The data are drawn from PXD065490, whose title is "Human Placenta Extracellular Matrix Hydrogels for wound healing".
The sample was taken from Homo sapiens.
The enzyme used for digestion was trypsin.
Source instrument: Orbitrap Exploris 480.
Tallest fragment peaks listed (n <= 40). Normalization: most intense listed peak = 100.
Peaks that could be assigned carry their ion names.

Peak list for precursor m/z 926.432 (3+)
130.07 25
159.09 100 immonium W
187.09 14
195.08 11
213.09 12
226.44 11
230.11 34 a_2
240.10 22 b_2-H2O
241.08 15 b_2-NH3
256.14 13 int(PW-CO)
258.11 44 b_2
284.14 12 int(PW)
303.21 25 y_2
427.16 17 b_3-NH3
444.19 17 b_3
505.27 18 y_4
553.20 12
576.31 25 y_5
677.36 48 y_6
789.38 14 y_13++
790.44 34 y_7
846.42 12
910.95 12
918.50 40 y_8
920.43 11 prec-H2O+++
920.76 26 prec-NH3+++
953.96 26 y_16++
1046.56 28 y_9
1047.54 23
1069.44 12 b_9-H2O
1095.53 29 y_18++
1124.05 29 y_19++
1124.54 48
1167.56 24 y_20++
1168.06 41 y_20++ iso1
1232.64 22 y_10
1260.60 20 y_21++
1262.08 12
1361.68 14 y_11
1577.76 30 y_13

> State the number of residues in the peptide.
Number of residues: 23.

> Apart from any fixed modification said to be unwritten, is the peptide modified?
No reportable modification.

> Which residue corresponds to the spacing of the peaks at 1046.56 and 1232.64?
Observed difference: 186.08. Matching residue: tryptophan (W). Residue mass: 186.08.

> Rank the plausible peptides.
QEWSGPWSEISEEWQQLTASDRK (99%)

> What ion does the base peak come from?
mz=159.09; ion=immonium W; description=the immonium ion of tryptophan

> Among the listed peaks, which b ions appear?
b2 and b3.

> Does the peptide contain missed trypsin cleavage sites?
missed=1; after R22.

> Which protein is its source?
Calpain-6 (CAPN6, Q9Y6Q1), residues 289 to 311.